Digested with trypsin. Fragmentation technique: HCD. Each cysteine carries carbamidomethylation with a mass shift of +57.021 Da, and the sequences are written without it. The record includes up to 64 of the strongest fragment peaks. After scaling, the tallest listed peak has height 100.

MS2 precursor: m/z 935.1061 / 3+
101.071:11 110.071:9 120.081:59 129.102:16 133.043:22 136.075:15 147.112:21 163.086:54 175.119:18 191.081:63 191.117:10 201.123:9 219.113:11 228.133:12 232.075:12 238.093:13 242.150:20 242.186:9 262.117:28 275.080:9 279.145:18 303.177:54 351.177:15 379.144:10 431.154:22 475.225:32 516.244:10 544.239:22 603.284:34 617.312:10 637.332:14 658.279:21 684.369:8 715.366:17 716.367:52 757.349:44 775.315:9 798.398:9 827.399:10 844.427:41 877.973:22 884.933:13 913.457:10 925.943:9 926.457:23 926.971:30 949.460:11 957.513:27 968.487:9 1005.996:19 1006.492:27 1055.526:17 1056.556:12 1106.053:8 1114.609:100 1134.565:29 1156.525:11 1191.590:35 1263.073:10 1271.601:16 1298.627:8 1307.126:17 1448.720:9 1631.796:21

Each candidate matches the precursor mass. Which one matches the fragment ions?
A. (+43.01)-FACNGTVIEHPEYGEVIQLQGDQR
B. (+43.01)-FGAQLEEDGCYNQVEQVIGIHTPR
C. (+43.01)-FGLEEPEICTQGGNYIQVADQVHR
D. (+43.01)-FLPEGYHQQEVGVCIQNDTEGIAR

Choice A ((+43.01)-FACNGTVIEHPEYGEVIQLQGDQR). Totals of matched b and y ions: 19 for A, 3 for B, 3 for C and 3 for D.

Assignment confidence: almost certain, 99%
Annotation:
- 191.081: b1
- 120.081: imm F
- 163.086: a1
- 303.177: y2
- 716.367: y6
- 844.427: y7
- 1191.590: y21^2
- 603.284: y5
- 475.225: y4
- 1134.565: y20^2
- 262.117: b2
- 1006.492: y17^2 iso1
- 957.513: y8
- 133.043: imm C(cam)
- 1631.796: y14
- 242.150: int(IQ)
- 1005.996: y17^2
- 175.119: y1
- 1055.526: y18^2
- 1307.126: y23^2
- 1271.601: y22^2
- 136.075: imm Y
- 884.933: y15^2
- 232.075: int(AC)
- 949.460: y16^2
- 101.071: imm Q
- 1156.525: b20-NH3^2
- 827.399: y7-NH3
- 110.071: imm H
- 775.315: b7-H2O
- 201.123: int(TV)
- 275.080: int(CN)
- 1106.053: y19^2